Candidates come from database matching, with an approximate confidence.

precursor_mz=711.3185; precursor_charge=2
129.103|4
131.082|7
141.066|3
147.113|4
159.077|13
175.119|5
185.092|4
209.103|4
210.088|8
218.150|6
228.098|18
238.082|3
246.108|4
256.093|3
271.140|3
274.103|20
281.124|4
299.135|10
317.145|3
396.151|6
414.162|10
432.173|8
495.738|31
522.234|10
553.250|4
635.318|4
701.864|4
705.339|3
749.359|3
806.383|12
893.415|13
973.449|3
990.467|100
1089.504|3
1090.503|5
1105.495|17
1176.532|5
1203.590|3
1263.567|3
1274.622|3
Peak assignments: 175.119 y1 +R | 522.234 y4 +SME | 635.318 y5 +I | 749.359 y6 +N | 806.383 y7 +G | 893.415 y8 +S | 990.467 y9 +P | 495.738 y9 2+ | 1105.495 y10 +D | 553.250 y10 2+ | 1176.532 y11 +A | 1263.567 y12 +S | 159.077 b2 +GT | 246.108 b3 +S | 317.145 b4 +A | 432.173 b5 +D | 973.449 y9-NH3 | 141.066 b2-H2O | 228.098 b3-H2O | 299.135 b4-H2O | 414.162 b5-H2O | 131.082 a2 | 185.092 PS internal | 256.093 SAD-H2O internal | 274.103 SAD internal
Assignment: GTSADPSGNISMER, 99%
Modifications: none | Share of listed intensity explained: 83% | Bond coverage: 10 of 13 | Order not shown by the fragments: G1-T2, S11-E13

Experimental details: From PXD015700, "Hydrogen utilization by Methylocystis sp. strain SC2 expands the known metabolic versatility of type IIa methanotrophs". In terms of species, the sample is from Methylocystis hydrogenophila. Recorded for this sample: strain: SC2; material: cells. Peptides were produced with trypsin as the protease. Instrument of acquisition: Q Exactive.